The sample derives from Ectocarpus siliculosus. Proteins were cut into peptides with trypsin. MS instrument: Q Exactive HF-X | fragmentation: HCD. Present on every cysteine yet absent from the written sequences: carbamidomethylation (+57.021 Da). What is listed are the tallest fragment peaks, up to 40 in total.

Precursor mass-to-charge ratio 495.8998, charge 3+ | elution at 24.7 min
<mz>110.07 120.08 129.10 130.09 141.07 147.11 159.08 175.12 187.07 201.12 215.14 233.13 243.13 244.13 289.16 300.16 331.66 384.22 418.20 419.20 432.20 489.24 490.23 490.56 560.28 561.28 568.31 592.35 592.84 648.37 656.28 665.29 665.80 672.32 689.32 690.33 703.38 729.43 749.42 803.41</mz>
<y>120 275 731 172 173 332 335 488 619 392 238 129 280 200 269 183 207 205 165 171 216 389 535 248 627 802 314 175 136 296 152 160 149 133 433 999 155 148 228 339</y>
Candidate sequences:
- RFGSNFDRDSER 0.90
Mods: none
Calculated monoisotopic mass: 1484.6757 Da
Mass error: +1.3 ppm
Bond coverage: 3 of 11
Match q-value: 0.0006
Taxon: Ectocarpus siliculosus
Observed mass: 1484.678 Da
Residues the ladder does not order: F2-D7, R8-E11
Fragment annotation:
ion	m/z
imm F	120.08
y_1	175.12
y_5^2	331.66
prec-NH3^3	490.23
b_11^2	656.28
y_11^2	665.29